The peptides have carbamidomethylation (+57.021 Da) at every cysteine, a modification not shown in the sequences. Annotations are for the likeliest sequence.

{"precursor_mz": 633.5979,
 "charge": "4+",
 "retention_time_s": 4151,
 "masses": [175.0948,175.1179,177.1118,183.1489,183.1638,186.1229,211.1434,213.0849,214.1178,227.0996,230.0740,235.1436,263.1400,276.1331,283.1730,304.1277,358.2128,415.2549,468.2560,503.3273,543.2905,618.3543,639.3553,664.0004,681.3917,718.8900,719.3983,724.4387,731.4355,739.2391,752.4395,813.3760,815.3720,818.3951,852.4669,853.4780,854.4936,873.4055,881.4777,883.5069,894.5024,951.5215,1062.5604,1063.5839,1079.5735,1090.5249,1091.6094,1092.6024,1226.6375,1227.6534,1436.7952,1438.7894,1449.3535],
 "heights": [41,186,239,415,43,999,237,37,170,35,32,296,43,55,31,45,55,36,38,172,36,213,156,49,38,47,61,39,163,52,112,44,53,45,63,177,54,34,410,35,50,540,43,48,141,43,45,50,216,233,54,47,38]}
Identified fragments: {"175.1179": "y1 +R", "503.3273": "y4 +SLK", "618.3543": "y5 +D", "731.4355": "y6 +I", "894.5024": "y7 +Y", "951.5215": "y8 +G", "1079.5735": "y9 +Q", "1226.6375": "y10 +F", "1436.7952": "y12 +PI", "718.8900": "y12²⁺", "214.1178": "b2 +NV", "852.4669": "b8", "1062.5604": "y9-NH3", "186.1229": "a2", "183.1489": "int. PI-CO", "211.1434": "int. PI", "227.0996": "int. EP", "276.1331": "int. FQ", "358.2128": "int. PIF", "543.2905": "int. PIFQG", "719.3983": "y12²⁺ M+1", "853.4780": "b8 M+1"}
Possible identities:
1) NVGTRPINLEPIFQGYIDSLKR with an M+1 precursor, good
Mods: none
Molecular formula: C114H184N32O33
Monoisotopic mass: 2529.3704 Da
Matched intensity: 62%
Bond coverage: 11 of 21
Measured neutral mass: 2530.362 Da (M+1 peak)

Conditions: Sample source (organism): Homo sapiens. Conditions of this sample: strain: HEK293; material: NOX4 co-immunoprecipitate from cell lysate; treatment: bait: anti-NOX4 antibody; mixed: NOX4 overexpressing versus control HEK293 cells; fraction: gel slice 02. Ions fragmented via HCD.